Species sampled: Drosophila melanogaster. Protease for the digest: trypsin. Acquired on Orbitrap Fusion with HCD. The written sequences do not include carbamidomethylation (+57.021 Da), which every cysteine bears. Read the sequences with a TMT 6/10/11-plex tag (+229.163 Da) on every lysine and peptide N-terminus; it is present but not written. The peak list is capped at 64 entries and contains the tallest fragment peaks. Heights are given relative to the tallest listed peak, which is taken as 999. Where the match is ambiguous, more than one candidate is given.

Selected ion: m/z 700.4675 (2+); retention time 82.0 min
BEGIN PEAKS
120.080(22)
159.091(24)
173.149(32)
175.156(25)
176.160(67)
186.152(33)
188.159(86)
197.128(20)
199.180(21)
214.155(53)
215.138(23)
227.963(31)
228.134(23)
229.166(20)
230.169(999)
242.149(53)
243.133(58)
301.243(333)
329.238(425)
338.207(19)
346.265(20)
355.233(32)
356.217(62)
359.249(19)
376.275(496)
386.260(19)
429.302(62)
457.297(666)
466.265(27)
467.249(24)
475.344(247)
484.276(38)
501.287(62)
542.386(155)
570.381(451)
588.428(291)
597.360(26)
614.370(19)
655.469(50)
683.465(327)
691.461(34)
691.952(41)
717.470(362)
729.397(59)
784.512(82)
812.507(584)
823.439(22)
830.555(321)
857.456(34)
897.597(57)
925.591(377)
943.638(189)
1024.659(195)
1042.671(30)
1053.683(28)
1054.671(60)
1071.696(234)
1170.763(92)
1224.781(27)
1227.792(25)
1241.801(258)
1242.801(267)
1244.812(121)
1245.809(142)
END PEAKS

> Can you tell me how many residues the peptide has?
8 residues in total.

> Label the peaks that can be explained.
376.275 is y1, 475.344 is y2, 588.428 is y3, 717.470 is y4, 830.555 is y5, 943.638 is y6, 1071.696 is y7, 329.238 is b1, 457.297 is b2, 570.381 is b3, 683.465 is b4, 812.507 is b5, 925.591 is b6, 1024.659 is b7, 359.249 is y1-NH3, 1053.683 is y7-H2O, 1054.671 is y7-NH3, 301.243 is a1, 429.302 is a2, 542.386 is a3, 655.469 is a4, 784.512 is a5, 897.597 is a6, 691.461 is prec-H2O++, 691.952 is prec-NH3++, 214.155 is int QL-CO, 215.138 is int IE-CO, 242.149 is int QL, 243.133 is int IE, 338.207 is int LIE-H2O, 355.233 is int QLI, 356.217 is int LIE, 484.276 is int QLIE, 230.169 is tag ion

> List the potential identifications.
VQLIELVK, 0.99

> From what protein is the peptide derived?
26S proteasome non-ATPase regulatory subunit 2 (Rpn1, Q9VW54), residues 178 to 185.

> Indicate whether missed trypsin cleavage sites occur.
No.